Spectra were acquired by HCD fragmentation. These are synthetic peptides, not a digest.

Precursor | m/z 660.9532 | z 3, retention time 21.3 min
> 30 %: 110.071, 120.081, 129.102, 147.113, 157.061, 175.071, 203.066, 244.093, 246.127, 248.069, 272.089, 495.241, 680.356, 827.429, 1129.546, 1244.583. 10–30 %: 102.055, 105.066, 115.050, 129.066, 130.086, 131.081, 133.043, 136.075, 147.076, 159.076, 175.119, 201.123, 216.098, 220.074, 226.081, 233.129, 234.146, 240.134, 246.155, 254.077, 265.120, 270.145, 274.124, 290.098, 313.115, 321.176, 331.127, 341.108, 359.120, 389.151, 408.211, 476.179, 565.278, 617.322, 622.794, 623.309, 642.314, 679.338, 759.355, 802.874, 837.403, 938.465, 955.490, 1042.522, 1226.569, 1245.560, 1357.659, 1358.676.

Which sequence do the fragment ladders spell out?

The 3+ precursor ion, m/z 660.9532, has neutral mass 1979.838 Da.

For the y series, read from the C-terminus and start from water plus a proton (19.018):
y1 147.113: +128.095 = K
y2 234.146: +87.033 = S
y3 321.176: +87.030 = S
y4 408.211: +87.035 = S
y5 495.241: +87.030 = S
y7 680.356: +185.115 = possibly G + K
y8 827.429: +147.073 = F
y9 955.490: +128.061 = Q
y10 1042.522: +87.032 = S
y11 1129.546: +87.024 = S
y12 1244.583: +115.037 = D
y13 1357.659: +113.076 = L/I
MH+ minus the last y ion: 623.19 = a gap that this step does not resolve

b-ion ladder, read starting at the N-terminus, from a single proton (1.007):
b2 203.066: +202.059 = possibly A + M, or D + S
b3 290.098: +87.032 = S

Across the two ladders, b 290.098 to the complement of y 1357.659: 334.10 = a gap that this step does not resolve

Combined: {202.059}S{334.10}LDSSQF{185.115}SSSSK. These steps give only the mass of each gap. L is written for L/I.

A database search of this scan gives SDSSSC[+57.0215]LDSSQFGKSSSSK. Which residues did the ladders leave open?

202.059: SD, 202.059 by calculation
334.10: SSC[+57.0215], 334.095 by calculation
185.115: GK, 185.116 by calculation
Calculated mass 1979.838 Da; observed 1979.838 Da.

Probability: 99%
Ions assigned: {"y1": 147.113, "y2": 234.146, "y3": 321.176, "y4": 408.211, "y5": 495.241, "y7": 680.356, "y8": 827.429, "y9": 955.490, "y10": 1042.522, "y11": 1129.546, "y11 2+": 565.278, "y12": 1244.583, "y12 2+": 622.794, "y13": 1357.659, "y13 2+": 679.338, "y14 2+": 759.355, "y15 2+": 802.874, "b2": 203.066, "b3": 290.098, "y1-H2O": 129.102, "y1-NH3": 130.086, "y9-NH3": 938.465, "y12-H2O": 1226.569, "b3-H2O": 272.089, "b4-H2O": 359.120, "a2": 175.071, "internal SQ": 216.098, "internal C[+57.0215]L-CO": 246.127, "internal SC[+57.0215]": 248.069, "internal C[+57.0215]L": 274.124, "internal C[+57.0215]LD": 389.151, "internal SC[+57.0215]LD": 476.179, "F immonium": 120.081, "C(cam) immonium": 133.043}